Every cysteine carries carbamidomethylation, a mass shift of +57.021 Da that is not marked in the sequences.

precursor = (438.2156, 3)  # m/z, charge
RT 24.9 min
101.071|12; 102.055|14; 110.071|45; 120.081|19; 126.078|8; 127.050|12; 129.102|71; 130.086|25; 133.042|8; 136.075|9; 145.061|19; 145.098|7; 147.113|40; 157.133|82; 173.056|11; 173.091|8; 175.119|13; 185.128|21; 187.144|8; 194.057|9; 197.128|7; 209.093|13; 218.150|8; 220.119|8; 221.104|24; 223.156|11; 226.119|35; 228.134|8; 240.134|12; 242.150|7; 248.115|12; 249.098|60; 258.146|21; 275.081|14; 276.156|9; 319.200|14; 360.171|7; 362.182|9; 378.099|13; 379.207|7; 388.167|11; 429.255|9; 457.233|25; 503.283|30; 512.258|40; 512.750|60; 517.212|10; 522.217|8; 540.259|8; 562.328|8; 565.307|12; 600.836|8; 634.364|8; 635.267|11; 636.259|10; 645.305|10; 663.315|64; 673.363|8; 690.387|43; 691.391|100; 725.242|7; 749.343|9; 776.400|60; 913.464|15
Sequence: DGVQHICGGLEK
Conf.: very strong, 99%
Modified residues: only the fixed ones
Chemical formula: C54H89N17O19S
Calculated monoisotopic mass: 1311.6241 Da
Precursor error: +0.6 ppm
Matched intensity: 47%
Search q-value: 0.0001
Organism: Toxoplasma gondii
Order taken from the database: D1-G2, V3-Q4, G8-L10
Peaks accounted for:
101.071|12 [Q immonium]; 102.055|14 [E immonium]; 110.071|45 [H immonium]; 120.081|19 [unassigned]; 126.078|8 [unassigned]; 127.050|12 [unassigned]; 129.102|71 [y1-18]; 130.086|25 [y1-17]; 133.042|8 [C(cam) immonium]; 136.075|9 [unassigned]; 145.061|19 [a2]; 145.098|7 [unassigned]; 147.113|40 [y1]; 157.133|82 [unassigned]; 173.056|11 [b2]; 173.091|8 [unassigned]; 175.119|13 [unassigned]; 185.128|21 [unassigned]; 187.144|8 [unassigned]; 194.057|9 [unassigned]; 197.128|7 [unassigned]; 209.093|13 [unassigned]; 218.150|8 [unassigned]; 220.119|8 [unassigned]; 221.104|24 [unassigned]; 223.156|11 [unassigned]; 226.119|35 [unassigned]; 228.134|8 [int GGL]; 240.134|12 [unassigned]; 242.150|7 [unassigned]; 248.115|12 [unassigned]; 249.098|60 [unassigned]; 258.146|21 [y2-18]; 275.081|14 [int CGG]; 276.156|9 [y2]; 319.200|14 [unassigned]; 360.171|7 [unassigned]; 362.182|9 [unassigned]; 378.099|13 [unassigned]; 379.207|7 [int QHI]; 388.167|11 [int ICGG]; 429.255|9 [unassigned]; 457.233|25 [y8^2]; 503.283|30 [y5]; 512.258|40 [y9-18^2]; 512.750|60 [y9-17^2]; 517.212|10 [unassigned]; 522.217|8 [unassigned]; 540.259|8 [unassigned]; 562.328|8 [unassigned]; 565.307|12 [unassigned]; 600.836|8 [unassigned]; 634.364|8 [unassigned]; 635.267|11 [unassigned]; 636.259|10 [unassigned]; 645.305|10 [y6-18]; 663.315|64 [y6]; 673.363|8 [unassigned]; 690.387|43 [unassigned]; 691.391|100 [unassigned]; 725.242|7 [unassigned]; 749.343|9 [unassigned]; 776.400|60 [y7]; 913.464|15 [y8]

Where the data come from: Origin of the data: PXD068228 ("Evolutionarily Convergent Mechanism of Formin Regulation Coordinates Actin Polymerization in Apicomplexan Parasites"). Taxon: Toxoplasma gondii ME49. Protease for the digest: trypsin. Instrument: Orbitrap Eclipse.